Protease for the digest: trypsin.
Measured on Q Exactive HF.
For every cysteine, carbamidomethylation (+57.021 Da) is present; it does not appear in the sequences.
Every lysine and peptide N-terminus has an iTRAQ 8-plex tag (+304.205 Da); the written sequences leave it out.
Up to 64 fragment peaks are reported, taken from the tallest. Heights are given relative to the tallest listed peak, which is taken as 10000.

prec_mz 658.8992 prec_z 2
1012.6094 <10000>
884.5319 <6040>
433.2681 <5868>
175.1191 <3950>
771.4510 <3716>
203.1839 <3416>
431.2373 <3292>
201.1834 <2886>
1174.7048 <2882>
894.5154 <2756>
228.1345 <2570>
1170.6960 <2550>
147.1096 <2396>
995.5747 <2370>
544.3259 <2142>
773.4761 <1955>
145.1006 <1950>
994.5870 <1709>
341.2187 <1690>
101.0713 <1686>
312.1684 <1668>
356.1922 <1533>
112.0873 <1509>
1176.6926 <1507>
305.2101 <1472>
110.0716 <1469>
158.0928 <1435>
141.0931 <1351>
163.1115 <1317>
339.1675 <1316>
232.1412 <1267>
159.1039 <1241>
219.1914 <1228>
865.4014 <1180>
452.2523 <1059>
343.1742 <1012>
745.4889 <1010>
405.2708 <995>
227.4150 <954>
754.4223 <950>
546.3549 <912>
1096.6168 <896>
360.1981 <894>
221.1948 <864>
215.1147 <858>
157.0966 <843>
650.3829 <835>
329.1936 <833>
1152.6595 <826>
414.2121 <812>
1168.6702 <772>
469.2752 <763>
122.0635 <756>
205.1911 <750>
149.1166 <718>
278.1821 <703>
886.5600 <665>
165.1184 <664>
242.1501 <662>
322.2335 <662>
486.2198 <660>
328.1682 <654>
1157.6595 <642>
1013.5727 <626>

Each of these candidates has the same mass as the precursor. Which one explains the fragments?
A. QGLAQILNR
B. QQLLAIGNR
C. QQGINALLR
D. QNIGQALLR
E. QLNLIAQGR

Result: E, QLNLIAQGR. The number of matched b and y ions is 3 for A, 3 for B, 3 for C, 3 for D and 11 for E.

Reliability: secure
Fragment assignments:
mz,ion
175.1191,y1
232.1412,y2
360.1981,y3
431.2373,y4
544.3259,y5
771.4510,y7
884.5319,y8
433.2681,b1
546.3549,b2
773.4761,b4
886.5600,b5
158.0928,y1-NH3
215.1147,y2-NH3
343.1742,y3-NH3
414.2121,y4-NH3
754.4223,y7-NH3
405.2708,a1
745.4889,a4
650.3829,precursor-NH3^2
341.2187,int(LNL)
101.0713,imm(Q)
112.0873,imm(R-NH3)
305.2101,cleaved tag